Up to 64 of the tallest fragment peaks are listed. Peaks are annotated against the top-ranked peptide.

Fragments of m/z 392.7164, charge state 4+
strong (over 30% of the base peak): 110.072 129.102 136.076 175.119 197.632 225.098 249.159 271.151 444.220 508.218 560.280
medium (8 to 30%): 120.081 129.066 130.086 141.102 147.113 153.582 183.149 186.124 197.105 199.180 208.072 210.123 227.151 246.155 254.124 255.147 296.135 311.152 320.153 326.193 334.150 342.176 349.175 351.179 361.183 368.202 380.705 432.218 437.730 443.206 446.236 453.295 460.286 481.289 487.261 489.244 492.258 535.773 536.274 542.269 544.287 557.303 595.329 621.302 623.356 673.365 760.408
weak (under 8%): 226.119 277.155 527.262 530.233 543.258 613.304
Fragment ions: 147.11: y1 +K, 460.29: y4 +ANK, 623.36: y5 +Y, 760.41: y6 +H, 380.71: y6++, 437.73: y7++ +N, 487.26: y8++ +V, 544.29: y9++ +N, 271.15: b2 +NR, 368.20: b3 +P, 481.29: b4 +I, 595.33: b5 +N, 129.10: y1-H2O, 130.09: y1-NH3, 535.77: y9-NH3++, 254.12: b2-NH3, 351.18: b3-NH3, 453.30: a4, 110.07: imm(H), 136.08: imm(Y), 536.27: y9-NH3++ M+1
Interpretation: NRPINVNHYANKK
Confidence: 99%
Elemental formula: C68H110N24O19; Monoisotopic mass: 1566.8379 Da; Precursor error: -0.9 ppm; Bonds covered: 9 of 12; Protein: Ninjurin-1 (Ninj1, O70131); Position in protein: 33-45; Protein's organism: Mus musculus; Neutral mass: 1566.836 Da; Order not fixed by the main ion series: N1-R2, A10-K12
Likely co-fragmented peptide: SHAFSHV/2 at m/z 392.69, with 225.10: b2, 255.15: y2, 296.14: b3, 342.18: y3, 443.21: b4, 489.24: y4, 530.23: b5, 560.28: y5

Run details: The biological source of the sample is Mus musculus. The sample: genotype: wild type; material: spleen; extract: integral membrane fraction (carbonate-extracted); time: adult. For digestion, trypsin was used.